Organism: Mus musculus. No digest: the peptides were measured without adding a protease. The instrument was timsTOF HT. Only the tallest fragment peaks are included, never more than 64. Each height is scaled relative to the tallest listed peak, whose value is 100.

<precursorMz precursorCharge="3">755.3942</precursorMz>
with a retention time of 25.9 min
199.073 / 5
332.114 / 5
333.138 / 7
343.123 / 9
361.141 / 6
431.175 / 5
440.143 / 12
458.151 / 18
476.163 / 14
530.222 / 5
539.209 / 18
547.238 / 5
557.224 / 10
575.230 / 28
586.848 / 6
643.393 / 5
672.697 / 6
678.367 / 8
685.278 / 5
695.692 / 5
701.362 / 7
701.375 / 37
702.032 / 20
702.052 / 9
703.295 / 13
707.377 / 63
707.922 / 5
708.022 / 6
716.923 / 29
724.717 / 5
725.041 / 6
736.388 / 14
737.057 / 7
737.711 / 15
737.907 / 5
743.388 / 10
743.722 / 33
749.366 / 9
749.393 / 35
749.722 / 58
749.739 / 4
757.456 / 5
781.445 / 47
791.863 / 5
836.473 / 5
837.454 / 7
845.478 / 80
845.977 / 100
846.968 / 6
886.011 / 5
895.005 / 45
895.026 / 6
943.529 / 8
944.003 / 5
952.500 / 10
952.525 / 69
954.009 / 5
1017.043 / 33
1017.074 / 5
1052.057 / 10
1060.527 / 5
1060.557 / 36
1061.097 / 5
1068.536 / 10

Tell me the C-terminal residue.
That is lysine (K).

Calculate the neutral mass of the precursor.
With 1.00728 as the proton mass, (m/z − 1.00728) × 3 = 2263.161 Da.

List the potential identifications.
1. GSSEDVQEFLEIYRKHKAK | confident, 99%

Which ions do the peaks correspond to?
586.848  y9++
643.393  y10++
716.923  y11++
781.445  y12++
845.478  y13++
895.005  y14++
952.525  y15++
1017.043  y16++
678.367  y16+++
1060.557  y17++
707.377  y17+++
736.388  y18+++
361.141  b4
476.163  b5
575.230  b6
703.295  b7
707.922  y11-H2O++
836.473  y13-H2O++
886.011  y14-H2O++
943.529  y15-H2O++
944.003  y15-NH3++
1052.057  y17-NH3++
343.123  b4-H2O
458.151  b5-H2O
557.224  b6-H2O
685.278  b7-H2O
333.138  a4
547.238  a6
749.393  parent-H2O+++
749.722  parent-NH3+++
431.175  internal SEDV
845.977  y13++ isotope